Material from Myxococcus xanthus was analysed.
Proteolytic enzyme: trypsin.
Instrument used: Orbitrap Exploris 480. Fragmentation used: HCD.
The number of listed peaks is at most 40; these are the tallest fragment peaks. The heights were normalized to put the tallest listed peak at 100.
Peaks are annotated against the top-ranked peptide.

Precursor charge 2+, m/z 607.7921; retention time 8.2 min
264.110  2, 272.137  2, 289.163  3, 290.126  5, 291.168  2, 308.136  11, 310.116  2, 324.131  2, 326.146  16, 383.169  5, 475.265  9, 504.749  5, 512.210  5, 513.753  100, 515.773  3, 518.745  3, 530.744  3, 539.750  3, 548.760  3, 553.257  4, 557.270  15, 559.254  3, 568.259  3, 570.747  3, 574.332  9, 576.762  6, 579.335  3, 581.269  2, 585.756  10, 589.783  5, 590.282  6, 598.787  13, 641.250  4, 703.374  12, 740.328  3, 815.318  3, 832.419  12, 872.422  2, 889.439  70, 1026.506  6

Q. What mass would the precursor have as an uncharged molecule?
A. 1213.570 Da, which is the difference m/z − 1.00728 multiplied by 2.

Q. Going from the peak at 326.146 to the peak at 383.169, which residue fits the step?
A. Observed 57.023, residue mass 57.021, matched to glycine (G).

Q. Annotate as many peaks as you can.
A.
y2	289.16
y4	475.27
y5	574.33
y6	703.37
y7	832.42
y8	889.44
y9	1026.51
y9++	513.75
y10++	557.27
b3	326.15
b4	383.17
b5	512.21
b6	641.25
b7	740.33
y2-NH3	272.14
y8-NH3	872.42
y9-H2O++	504.75
y10-NH3++	548.76
b3-H2O	308.14
prec-H2O++	598.79
int. HGE	324.13

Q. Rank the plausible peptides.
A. TSHGEEVSVNR (secure)

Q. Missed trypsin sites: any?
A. No missed sites.

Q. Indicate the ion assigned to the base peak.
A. It is y9++ at m/z 513.753: the last 9 residues (HGEEVSVNR), charge 2+.

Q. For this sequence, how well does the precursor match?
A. The calculated m/z equals 607.7916; accordingly, the error equals +0.8 ppm.